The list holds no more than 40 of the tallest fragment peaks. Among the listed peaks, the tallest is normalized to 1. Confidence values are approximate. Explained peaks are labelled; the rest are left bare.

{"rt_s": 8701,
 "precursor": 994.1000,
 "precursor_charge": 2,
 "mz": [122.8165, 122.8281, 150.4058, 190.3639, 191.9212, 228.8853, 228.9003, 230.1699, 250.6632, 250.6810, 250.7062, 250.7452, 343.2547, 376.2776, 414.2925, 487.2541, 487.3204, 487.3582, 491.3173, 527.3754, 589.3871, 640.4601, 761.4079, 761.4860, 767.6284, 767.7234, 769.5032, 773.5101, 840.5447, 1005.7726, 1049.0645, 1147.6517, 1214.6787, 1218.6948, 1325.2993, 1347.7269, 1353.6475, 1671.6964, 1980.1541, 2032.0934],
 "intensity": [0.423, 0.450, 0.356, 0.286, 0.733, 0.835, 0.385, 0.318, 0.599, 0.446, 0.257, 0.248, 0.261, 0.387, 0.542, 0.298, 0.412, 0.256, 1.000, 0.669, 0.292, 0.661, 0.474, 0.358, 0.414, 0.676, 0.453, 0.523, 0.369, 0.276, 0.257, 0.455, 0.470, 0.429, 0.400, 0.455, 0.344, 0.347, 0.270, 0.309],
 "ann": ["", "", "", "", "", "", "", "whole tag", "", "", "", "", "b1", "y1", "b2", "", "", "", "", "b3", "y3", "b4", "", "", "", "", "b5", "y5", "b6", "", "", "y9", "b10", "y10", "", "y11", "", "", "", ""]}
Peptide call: (tmt)-LALIEASTADIANVK(tmt) [firm]
Mods: a TMT 6/10/11-plex tag on the N-terminus and a TMT 6/10/11-plex tag on K15
Molecular formula: C83[13C]8H157N19[15N]2O27
Theoretical neutral mass: 1986.1767 Da
Matched intensity: 36%
Cleavages seen: 9 of 14
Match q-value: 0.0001
Taxon: Lacticaseibacillus rhamnosus
Observed mass: 1986.185 Da

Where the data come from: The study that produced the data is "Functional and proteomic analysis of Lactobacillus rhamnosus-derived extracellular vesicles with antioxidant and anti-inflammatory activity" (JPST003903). The sample was taken from Lacticaseibacillus rhamnosus. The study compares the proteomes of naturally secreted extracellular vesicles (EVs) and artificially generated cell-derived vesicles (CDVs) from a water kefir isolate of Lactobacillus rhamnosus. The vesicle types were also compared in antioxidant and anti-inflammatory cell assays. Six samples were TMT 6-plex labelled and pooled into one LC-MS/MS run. Digestion: trypsin. The fragments were produced by HCD.